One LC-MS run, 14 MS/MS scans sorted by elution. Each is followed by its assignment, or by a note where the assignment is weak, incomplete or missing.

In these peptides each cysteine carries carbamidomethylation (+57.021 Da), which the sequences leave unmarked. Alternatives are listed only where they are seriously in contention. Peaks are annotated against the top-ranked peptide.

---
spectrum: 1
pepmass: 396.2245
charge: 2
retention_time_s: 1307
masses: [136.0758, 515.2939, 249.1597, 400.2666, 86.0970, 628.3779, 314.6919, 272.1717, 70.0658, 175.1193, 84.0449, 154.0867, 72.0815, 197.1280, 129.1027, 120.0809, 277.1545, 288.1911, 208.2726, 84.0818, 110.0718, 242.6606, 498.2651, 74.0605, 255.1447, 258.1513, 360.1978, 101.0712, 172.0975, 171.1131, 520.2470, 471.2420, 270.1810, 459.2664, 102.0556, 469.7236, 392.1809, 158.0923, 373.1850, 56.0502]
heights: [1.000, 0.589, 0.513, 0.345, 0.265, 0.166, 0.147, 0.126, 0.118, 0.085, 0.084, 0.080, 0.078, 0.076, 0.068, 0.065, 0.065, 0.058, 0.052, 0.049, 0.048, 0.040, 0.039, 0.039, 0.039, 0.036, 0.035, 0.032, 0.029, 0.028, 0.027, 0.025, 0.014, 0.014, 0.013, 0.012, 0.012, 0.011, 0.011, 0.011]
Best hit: unknown

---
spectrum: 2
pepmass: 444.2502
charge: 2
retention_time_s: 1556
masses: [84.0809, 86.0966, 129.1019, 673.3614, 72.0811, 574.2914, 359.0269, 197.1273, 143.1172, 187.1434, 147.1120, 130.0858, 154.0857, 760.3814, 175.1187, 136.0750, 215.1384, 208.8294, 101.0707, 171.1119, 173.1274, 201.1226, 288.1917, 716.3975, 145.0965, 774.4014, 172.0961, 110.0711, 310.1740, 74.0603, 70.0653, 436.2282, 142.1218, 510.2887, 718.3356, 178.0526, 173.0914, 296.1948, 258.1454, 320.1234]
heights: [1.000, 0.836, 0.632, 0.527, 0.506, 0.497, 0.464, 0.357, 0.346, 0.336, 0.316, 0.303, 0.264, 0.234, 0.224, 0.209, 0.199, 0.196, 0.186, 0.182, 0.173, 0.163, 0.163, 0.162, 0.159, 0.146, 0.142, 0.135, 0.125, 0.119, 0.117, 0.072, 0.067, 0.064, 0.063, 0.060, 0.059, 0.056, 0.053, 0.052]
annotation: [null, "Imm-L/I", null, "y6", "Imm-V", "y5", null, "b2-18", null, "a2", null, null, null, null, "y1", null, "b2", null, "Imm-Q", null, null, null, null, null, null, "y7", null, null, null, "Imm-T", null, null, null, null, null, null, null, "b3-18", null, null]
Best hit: LTVEAAQR (0.80)

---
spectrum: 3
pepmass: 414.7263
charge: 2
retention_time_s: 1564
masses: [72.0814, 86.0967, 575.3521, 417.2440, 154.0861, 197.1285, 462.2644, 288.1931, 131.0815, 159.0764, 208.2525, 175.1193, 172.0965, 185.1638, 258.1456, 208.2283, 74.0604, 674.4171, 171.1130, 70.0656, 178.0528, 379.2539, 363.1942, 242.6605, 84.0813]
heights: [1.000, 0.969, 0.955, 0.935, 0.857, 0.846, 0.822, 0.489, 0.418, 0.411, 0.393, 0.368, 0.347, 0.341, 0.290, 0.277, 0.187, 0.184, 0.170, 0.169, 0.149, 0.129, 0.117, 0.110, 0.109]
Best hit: no reliable match

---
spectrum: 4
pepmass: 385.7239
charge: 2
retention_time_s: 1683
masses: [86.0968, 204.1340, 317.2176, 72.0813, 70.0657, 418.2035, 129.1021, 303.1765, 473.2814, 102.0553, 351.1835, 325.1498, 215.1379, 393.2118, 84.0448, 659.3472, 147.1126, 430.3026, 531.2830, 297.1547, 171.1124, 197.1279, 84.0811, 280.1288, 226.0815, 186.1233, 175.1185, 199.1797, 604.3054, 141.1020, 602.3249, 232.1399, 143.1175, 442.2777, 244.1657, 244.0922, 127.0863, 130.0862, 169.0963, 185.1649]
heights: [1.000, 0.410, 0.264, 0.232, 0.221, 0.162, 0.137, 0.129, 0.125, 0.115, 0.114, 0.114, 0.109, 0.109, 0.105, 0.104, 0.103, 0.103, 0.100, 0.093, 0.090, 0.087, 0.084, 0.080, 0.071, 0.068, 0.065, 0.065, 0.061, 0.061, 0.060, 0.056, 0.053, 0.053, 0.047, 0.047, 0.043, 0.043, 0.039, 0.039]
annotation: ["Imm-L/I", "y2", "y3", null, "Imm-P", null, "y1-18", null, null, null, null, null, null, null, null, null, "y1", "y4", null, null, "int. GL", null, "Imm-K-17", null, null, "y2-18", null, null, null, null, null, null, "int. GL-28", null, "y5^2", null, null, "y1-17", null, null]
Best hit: ADPGLLGK (0.90)

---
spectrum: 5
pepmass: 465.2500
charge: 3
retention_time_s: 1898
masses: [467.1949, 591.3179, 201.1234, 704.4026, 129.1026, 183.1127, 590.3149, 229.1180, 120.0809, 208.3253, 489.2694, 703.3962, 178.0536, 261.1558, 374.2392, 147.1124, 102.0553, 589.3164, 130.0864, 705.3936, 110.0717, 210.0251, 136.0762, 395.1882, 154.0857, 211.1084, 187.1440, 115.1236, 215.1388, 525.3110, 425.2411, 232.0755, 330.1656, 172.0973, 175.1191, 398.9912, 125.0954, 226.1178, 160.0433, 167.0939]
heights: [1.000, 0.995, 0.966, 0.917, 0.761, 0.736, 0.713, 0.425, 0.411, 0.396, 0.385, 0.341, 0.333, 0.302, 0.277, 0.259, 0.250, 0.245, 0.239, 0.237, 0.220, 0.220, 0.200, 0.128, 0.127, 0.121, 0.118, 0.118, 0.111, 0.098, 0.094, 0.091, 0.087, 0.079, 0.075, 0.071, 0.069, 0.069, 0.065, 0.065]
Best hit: not identified

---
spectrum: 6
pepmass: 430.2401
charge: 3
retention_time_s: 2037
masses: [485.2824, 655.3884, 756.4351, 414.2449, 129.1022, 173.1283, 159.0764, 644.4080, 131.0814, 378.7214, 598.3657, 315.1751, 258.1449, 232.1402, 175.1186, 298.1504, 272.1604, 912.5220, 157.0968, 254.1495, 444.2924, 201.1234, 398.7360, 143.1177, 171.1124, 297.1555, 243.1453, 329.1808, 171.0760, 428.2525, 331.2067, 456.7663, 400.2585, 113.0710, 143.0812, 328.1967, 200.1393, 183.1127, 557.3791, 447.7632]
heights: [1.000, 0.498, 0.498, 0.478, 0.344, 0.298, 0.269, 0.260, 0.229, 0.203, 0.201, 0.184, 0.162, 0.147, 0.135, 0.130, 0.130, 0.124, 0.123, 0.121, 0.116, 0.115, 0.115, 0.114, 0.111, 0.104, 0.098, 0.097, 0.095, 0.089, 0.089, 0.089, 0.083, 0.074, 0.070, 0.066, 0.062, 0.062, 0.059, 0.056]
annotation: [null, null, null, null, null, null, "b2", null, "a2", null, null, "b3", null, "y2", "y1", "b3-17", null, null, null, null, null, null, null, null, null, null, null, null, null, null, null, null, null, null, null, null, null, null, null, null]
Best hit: ASRPGVFWRGR (0.45); KVAESVQAMGLR (0.10)
More than one peptide fits the precursor and some of the fragments.

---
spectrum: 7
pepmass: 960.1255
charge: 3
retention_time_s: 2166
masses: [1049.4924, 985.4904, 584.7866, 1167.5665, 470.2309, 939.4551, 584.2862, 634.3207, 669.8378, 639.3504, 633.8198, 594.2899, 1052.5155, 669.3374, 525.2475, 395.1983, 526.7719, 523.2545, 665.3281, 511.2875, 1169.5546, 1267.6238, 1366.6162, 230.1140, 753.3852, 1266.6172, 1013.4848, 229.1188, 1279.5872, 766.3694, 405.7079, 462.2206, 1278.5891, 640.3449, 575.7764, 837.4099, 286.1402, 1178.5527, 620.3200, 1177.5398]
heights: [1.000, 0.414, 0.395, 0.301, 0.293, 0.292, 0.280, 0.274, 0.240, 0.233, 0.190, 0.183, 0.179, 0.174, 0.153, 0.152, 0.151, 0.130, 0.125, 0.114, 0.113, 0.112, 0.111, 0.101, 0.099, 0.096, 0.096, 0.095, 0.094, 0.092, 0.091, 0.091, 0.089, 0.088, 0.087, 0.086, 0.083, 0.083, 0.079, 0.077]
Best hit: no confident match

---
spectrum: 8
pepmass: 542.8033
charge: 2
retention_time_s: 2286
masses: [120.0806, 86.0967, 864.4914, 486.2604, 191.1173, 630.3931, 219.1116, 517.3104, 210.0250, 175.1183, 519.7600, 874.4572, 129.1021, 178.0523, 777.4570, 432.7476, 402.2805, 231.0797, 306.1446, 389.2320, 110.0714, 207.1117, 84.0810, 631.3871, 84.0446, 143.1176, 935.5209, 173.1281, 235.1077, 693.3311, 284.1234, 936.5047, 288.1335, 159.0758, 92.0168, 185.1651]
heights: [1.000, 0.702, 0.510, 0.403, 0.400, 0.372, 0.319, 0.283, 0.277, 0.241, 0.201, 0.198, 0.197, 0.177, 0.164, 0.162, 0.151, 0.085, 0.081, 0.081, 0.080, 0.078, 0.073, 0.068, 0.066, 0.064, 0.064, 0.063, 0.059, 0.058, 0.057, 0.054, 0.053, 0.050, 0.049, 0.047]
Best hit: not identified

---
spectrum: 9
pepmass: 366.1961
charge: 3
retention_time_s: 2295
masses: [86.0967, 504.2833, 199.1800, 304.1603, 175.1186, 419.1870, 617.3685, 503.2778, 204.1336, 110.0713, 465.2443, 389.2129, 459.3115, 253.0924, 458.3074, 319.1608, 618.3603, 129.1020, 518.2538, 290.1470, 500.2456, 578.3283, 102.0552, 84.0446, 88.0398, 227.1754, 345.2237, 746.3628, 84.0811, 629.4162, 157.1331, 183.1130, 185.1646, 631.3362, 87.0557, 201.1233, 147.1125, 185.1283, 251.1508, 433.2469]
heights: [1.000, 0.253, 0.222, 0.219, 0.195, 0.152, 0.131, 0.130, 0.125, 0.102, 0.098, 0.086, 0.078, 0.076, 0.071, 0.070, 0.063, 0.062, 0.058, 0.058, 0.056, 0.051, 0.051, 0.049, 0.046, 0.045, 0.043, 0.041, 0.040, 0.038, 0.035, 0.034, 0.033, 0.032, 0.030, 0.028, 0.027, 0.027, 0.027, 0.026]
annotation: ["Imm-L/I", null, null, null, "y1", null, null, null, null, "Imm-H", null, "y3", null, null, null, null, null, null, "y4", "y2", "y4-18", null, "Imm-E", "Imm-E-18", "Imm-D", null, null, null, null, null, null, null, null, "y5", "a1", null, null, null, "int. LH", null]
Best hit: NLHTLEVDR (0.90)

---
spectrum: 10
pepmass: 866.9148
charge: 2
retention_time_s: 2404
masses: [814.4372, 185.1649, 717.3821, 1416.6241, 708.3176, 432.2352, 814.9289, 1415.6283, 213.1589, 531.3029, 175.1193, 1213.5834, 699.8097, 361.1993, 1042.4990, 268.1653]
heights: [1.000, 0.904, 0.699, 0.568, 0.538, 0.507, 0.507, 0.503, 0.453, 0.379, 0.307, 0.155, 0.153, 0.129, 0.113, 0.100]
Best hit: not identified

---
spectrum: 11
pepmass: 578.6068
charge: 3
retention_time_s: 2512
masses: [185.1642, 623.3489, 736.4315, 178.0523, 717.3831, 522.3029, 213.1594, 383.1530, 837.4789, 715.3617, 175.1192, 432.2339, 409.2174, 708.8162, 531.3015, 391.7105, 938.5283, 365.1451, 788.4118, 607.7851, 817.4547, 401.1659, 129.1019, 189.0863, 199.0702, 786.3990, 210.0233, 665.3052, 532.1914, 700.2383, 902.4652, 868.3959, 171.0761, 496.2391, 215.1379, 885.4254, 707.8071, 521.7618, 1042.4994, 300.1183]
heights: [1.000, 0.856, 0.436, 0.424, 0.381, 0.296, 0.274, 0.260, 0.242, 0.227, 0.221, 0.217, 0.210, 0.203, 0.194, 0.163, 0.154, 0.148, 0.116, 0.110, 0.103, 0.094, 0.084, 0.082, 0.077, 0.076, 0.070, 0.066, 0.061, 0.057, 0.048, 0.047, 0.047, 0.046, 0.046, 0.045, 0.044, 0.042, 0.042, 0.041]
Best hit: not identified

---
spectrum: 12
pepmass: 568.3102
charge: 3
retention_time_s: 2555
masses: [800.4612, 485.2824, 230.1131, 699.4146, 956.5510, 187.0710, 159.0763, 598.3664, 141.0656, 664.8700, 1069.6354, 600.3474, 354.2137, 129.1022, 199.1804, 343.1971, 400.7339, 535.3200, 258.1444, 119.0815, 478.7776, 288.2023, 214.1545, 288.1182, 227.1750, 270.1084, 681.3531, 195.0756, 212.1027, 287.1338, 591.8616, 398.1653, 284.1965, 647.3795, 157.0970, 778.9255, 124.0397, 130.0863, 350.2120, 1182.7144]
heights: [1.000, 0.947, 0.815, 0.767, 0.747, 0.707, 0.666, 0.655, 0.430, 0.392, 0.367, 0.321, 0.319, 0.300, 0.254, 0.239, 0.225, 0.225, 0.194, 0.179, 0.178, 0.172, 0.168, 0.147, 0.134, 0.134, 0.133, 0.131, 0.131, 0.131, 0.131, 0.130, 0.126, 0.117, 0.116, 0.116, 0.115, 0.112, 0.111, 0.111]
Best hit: none found

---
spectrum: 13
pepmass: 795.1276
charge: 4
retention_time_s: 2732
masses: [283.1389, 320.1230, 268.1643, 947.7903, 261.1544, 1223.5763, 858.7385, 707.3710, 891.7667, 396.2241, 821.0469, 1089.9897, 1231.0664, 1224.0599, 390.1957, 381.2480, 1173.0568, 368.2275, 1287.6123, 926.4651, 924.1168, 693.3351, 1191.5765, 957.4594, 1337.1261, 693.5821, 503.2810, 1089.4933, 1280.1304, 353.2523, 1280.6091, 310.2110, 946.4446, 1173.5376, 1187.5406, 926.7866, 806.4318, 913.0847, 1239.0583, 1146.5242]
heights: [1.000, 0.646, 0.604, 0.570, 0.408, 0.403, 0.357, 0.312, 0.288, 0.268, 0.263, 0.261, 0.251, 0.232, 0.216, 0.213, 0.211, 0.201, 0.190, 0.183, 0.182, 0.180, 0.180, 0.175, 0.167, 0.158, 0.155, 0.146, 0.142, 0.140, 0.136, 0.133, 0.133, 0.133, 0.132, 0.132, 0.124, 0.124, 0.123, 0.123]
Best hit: none found

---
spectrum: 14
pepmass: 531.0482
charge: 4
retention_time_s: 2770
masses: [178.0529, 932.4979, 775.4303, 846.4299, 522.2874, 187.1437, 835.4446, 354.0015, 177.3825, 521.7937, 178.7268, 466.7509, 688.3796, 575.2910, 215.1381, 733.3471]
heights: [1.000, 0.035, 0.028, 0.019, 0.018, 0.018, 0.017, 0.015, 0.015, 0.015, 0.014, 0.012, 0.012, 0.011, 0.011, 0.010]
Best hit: no peptide assigned

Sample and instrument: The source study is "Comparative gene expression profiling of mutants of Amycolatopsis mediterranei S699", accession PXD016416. Sample: Amycolatopsis mediterranei S699. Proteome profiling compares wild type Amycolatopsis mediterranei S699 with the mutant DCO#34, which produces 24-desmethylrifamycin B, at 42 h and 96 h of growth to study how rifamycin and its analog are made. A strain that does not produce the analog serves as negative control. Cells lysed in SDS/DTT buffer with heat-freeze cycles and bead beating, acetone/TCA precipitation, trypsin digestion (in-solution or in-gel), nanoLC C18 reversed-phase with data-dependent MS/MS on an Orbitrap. Experimental condition: material: cells. The digestion used trypsin. Acquisition instrument: Q Exactive.